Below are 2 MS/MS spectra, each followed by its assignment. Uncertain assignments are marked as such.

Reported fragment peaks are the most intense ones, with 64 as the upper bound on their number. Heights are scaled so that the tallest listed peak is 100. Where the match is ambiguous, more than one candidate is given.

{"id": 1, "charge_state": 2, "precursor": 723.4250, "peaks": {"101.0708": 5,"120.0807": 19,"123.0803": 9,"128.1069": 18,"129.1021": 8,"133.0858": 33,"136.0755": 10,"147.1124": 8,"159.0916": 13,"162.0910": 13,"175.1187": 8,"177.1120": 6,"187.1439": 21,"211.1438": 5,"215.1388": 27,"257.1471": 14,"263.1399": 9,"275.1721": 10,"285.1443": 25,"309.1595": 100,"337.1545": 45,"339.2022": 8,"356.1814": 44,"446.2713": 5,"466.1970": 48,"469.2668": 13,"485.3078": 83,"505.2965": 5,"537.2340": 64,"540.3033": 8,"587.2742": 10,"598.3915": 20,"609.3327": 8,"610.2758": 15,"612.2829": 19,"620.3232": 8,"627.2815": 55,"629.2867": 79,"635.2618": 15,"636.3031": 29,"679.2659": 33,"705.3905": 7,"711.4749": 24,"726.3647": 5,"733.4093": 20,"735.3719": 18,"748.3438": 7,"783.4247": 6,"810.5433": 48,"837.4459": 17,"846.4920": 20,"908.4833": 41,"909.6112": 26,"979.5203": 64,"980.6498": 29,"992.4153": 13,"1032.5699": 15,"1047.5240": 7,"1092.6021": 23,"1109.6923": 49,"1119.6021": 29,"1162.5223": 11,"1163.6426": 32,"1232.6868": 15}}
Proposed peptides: none found

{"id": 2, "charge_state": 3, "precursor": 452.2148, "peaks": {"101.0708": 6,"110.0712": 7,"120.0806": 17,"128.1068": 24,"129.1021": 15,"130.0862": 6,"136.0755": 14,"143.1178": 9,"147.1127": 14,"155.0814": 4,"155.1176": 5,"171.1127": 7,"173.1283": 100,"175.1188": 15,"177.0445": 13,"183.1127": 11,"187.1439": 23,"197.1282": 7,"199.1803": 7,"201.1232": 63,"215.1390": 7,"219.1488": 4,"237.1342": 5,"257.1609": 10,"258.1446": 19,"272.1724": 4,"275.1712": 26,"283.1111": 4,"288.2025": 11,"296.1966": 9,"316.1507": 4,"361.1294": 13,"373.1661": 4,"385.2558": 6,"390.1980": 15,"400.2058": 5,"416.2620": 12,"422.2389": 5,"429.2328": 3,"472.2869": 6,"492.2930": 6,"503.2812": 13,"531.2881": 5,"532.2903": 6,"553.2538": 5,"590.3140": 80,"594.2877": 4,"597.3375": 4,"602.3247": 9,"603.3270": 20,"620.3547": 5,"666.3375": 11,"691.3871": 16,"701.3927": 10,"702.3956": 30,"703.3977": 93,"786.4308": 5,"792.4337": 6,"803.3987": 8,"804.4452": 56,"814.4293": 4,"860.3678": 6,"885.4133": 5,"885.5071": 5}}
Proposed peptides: no reliable match

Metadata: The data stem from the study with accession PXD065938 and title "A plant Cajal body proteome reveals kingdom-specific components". The material is from Nicotiana benthamiana. The digesting enzyme was trypsin. Peaks come from MaxQuant's processed lists, in which most multiply charged fragments are given as 1+.